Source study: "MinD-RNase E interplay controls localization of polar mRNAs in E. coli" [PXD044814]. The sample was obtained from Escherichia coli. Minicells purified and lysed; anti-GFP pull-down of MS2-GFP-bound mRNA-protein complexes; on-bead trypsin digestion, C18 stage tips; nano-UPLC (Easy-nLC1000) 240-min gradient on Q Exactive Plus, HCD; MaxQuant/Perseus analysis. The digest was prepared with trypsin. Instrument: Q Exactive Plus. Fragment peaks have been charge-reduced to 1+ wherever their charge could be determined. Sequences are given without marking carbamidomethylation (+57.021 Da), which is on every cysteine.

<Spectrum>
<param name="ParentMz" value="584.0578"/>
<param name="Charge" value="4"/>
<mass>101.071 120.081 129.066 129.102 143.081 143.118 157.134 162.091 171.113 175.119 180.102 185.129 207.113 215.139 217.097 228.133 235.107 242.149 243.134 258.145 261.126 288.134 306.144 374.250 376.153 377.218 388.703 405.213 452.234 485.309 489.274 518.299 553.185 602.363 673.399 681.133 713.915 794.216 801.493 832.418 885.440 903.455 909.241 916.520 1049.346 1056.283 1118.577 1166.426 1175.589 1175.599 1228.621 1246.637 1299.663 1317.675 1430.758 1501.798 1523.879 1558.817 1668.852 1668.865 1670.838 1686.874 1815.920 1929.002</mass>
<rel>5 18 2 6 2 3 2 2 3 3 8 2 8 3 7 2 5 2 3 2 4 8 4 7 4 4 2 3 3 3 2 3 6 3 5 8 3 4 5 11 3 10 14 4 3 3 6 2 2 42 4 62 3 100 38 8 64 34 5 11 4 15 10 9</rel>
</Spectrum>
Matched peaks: imm Q at 101.071, imm F at 120.081, internal-GA at 129.066, internal-AA at 143.081, internal-AV-CO at 143.118, internal-AI-CO at 157.134, internal-AV at 171.113, y1+ at 175.119, internal-AI at 185.129, a2+ at 207.113, internal-LE-CO at 215.139, b2-H2O+ at 217.097, b2+ at 235.107, internal-GAI at 242.149, internal-LE at 243.134, internal-SAV at 258.145, b3-H2O+ at 288.134, b3+ at 306.144, y3+ at 374.250, a4+ at 377.218, b4+ at 405.213, y4+ at 489.274, b5+ at 518.299, y5+ at 602.363, y6+ at 673.399, y7+ at 801.493, b8+ at 832.418, b9-H2O+ at 885.440, b9+ at 903.455, y8+ at 916.520, y10+ at 1118.577, y11+ at 1175.599, y12-H2O+ at 1228.621, y12+ at 1246.637, y13-H2O+ at 1299.663, y13+ at 1317.675, y14+ at 1430.758, y15+ at 1501.798, y16+ at 1558.817, y17-H2O+ at 1668.865, y17+ at 1686.874, y18+ at 1815.920, y19+ at 1929.002
What it could be:
1. FSAVLEQGAIAAGSDDKAIDKAR 0.99
Mods: none; Chemical formula: C100H165N29O35; Theoretical neutral mass: 2332.2023 Da; Backbone bonds with an ion: 19 of 22; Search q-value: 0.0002; Source protein: Putative NAD(P)H nitroreductase YdjA (ydjA, P0ACY2); Protein's organism: Escherichia coli; Stretches of unproven order: F1-S2, S14-D15, K21-A22